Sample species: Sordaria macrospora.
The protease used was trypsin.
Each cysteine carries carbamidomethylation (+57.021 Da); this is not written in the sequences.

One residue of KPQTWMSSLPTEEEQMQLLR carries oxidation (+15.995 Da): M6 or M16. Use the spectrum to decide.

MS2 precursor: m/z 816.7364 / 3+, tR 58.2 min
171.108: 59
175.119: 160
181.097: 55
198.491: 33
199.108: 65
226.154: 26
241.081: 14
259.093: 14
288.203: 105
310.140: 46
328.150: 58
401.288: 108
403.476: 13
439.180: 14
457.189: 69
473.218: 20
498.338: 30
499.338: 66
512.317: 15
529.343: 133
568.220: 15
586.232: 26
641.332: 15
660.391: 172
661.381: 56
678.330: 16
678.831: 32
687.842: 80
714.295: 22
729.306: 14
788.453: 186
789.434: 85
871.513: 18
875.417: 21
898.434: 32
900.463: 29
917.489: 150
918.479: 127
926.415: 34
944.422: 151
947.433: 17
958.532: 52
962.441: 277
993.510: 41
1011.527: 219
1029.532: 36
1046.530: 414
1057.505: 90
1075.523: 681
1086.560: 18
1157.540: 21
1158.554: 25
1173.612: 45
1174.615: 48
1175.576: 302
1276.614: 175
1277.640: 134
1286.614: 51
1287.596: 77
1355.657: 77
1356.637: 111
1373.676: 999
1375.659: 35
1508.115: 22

The observation of y8 at 1046.530, b9 at 1075.523 and y11 at 1373.676 is consistent with M6 and inconsistent with M16. Site assignment: M6 (KPQTWM[Oxidation]SSLPTEEEQMQLLR).

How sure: 99%
Assignments:
ion	m/z
y1	175.119
int PT-H2O	181.097
int PT	199.108
b2	226.154
int EE-H2O	241.081
int EE	259.093
y2	288.203
int PTE-H2O	310.140
int PTE	328.150
y3	401.288
b8-NH3++	473.218
y4-NH3	512.317
y4	529.343
int PTEEE	586.232
b5	641.332
y5	660.391
y11-H2O++	678.330
y11-NH3++	678.831
int PTEEEQ	714.295
y6	788.453
b7	875.417
y7-NH3	900.463
y7	917.489
b8-H2O	944.422
b8	962.441
b9-CH4SO	1011.527
y8	1046.530
b9-H2O	1057.505
b9	1075.523
y9-NH3	1158.554
y9	1175.576
y10	1276.614
y11-H2O	1355.657
y11-NH3	1356.637
y11	1373.676